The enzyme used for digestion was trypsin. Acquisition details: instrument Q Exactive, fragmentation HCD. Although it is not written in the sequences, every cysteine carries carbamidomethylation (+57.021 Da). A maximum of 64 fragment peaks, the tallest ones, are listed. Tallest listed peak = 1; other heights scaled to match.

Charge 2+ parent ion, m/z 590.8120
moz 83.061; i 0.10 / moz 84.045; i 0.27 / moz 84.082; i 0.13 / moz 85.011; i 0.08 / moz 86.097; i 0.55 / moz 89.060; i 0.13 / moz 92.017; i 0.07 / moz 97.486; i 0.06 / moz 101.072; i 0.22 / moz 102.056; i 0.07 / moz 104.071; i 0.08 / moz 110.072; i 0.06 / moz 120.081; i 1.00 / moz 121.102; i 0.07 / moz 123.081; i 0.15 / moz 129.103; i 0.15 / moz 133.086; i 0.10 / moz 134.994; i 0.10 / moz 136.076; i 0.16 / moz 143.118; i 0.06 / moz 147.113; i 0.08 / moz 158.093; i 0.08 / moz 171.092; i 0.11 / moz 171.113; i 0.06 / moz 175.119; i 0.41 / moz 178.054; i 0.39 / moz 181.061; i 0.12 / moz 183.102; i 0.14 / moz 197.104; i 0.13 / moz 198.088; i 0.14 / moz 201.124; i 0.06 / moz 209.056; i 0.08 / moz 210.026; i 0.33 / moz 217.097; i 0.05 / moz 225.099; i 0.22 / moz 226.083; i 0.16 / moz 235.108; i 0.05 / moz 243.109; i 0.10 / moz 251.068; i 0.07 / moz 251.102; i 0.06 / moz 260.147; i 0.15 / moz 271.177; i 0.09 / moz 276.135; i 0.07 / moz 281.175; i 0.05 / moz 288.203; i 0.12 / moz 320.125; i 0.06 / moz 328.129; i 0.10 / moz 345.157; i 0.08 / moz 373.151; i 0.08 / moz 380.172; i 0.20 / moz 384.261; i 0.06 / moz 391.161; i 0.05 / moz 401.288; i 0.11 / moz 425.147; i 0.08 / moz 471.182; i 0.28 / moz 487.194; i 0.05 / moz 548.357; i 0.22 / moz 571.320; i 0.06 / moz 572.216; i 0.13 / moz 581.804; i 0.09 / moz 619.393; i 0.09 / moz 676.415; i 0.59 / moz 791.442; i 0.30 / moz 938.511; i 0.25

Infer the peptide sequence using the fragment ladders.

Precursor m/z 590.8120, charge 2+, neutral mass 1179.609 Da.

y ladder, starting at 19.018 for water plus a proton, read from the C-terminus:
y1 175.119: +156.101 = R
y2 288.203: +113.084 = L/I
y3 401.288: +113.085 = L/I
y4 548.357: +147.069 = F
y5 619.393: +71.036 = A
y6 676.415: +57.022 = G
y7 791.442: +115.027 = D
y8 938.511: +147.069 = F
Intact peptide (MH+) less the final y ion: 242.11 = a gap that fits N + Q (order open)

Sequence with mass gaps: [gap 242.11]FDGAFLLR. Leu and Ile weigh the same, so both are written L.

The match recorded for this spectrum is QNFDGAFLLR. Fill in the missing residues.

The gap of 242.11 is QN, calculated 242.102.
Total: 1179.604 Da calculated, 1179.609 Da from the precursor.

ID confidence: very high
Peak annotations: y1+ = 175.119, y2+ = 288.203, y3+ = 401.288, y4+ = 548.357, y5+ = 619.393, y6+ = 676.415, y7+ = 791.442, y8+ = 938.511, b2+ = 243.109, y1-NH3+ = 158.093, y2-NH3+ = 271.177, y3-NH3+ = 384.261, b2-H2O+ = 225.099, b2-NH3+ = 226.083, b3-NH3+ = 373.151, b4-H2O+ = 487.194, a1+ = 101.072, precursor-H2O++ = 581.804, internal-GAF = 276.135, internal-FDG = 320.125, internal-FDGA = 391.161, imm(Q-NH3) = 84.045, imm(L/I) = 86.097, imm(F) = 120.081